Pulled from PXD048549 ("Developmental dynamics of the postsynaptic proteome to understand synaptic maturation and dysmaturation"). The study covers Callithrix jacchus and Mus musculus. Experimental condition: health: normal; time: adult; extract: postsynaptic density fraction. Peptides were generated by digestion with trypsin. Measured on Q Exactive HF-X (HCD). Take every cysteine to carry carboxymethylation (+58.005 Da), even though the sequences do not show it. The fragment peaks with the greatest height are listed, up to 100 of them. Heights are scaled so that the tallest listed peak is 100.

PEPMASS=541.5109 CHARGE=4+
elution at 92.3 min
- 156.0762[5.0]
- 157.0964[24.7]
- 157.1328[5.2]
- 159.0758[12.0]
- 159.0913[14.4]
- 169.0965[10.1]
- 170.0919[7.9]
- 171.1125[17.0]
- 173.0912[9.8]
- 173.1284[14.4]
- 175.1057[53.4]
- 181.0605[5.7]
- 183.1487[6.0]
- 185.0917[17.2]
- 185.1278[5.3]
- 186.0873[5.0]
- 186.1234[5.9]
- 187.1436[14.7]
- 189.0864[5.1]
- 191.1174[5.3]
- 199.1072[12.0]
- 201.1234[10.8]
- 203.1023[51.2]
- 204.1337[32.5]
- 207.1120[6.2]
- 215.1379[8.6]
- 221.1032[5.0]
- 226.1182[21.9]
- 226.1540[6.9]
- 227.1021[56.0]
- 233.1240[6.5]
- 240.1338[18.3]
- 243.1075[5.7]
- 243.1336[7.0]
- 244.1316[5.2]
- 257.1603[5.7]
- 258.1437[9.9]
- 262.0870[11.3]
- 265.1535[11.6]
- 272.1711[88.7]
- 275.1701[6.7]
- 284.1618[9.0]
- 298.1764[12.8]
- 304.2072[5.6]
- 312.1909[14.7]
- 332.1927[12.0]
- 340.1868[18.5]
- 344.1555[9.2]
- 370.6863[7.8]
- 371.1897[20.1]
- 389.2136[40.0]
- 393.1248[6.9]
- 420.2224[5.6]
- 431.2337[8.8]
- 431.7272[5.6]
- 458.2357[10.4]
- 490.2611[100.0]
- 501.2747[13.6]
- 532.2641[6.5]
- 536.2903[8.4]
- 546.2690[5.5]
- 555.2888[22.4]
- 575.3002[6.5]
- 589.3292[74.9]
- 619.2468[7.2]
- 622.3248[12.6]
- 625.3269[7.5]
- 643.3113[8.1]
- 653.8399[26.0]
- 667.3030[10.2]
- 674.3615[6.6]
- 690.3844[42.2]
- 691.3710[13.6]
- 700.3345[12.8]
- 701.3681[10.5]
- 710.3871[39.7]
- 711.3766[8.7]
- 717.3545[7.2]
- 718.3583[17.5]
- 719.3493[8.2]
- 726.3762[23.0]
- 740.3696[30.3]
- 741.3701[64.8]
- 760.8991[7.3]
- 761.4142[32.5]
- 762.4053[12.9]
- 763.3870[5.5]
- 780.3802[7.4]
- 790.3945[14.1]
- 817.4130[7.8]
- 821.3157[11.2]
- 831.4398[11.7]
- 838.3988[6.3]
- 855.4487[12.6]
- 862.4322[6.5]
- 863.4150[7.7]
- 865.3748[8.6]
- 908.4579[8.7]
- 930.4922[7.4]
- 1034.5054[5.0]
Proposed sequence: TPLANENTTPSPAEPTEHEK
ID confidence: 0.60
Marked peaks:
171.1125  a2
199.1072  b2
207.1120  y3^2
258.1437  y2-H2O
312.1909  b3
370.6863  y6^2
643.3113  y5
740.3696  b7